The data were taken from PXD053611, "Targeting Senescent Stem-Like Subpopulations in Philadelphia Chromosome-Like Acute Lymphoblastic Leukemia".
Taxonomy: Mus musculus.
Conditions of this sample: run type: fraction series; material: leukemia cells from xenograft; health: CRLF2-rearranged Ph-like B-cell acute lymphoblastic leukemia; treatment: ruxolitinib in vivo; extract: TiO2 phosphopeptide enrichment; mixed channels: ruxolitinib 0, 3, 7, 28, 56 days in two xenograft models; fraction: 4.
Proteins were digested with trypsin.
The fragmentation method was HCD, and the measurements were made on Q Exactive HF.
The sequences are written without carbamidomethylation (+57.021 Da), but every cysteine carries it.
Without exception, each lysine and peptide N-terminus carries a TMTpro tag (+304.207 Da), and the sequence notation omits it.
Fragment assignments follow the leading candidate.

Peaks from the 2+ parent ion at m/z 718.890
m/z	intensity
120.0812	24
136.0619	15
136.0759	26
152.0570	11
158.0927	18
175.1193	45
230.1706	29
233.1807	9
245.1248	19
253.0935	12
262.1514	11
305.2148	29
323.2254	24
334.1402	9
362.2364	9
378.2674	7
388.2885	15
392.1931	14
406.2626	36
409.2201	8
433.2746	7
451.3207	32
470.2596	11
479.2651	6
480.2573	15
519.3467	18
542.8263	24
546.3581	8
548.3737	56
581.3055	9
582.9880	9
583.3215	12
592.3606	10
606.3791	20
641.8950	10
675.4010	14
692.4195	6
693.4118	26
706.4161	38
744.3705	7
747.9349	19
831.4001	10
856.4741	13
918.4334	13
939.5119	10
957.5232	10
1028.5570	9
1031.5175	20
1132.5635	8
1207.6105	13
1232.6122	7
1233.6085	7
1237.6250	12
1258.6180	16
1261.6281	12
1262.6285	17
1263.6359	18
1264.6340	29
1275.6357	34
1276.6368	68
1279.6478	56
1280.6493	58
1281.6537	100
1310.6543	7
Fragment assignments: 175.1193 -> y1 | 406.2626 -> b1 | 305.2148 -> whole tag | 693.4118 -> b4 | 136.0759 -> immonium Y | 120.0812 -> immonium F | 606.3791 -> b3 | 1031.5175 -> y9 | 245.1248 -> y2-NH3 | 519.3467 -> b2 | 158.0927 -> y1-NH3 | 480.2573 -> y4 | 675.4010 -> b4-H2O | 392.1931 -> y3-NH3 | 856.4741 -> b5 | 918.4334 -> y8 | 262.1514 -> y2 | 831.4001 -> y7 | 957.5232 -> b6 | 939.5119 -> b6-H2O | 1028.5570 -> b7 | 581.3055 -> y5 | 409.2201 -> y3 | 744.3705 -> y6 | 378.2674 -> a1
Rank 1: TISSYTAFSR
P(correct): 99%
Could also be: none
Modifications: only the fixed ones
Elemental formula: C58[13C]7H102N14[15N]2O20
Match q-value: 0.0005
Source protein: Pre-mRNA-processing-splicing factor 8 (Prpf8, Q99PV0)
Taxon: Mus musculus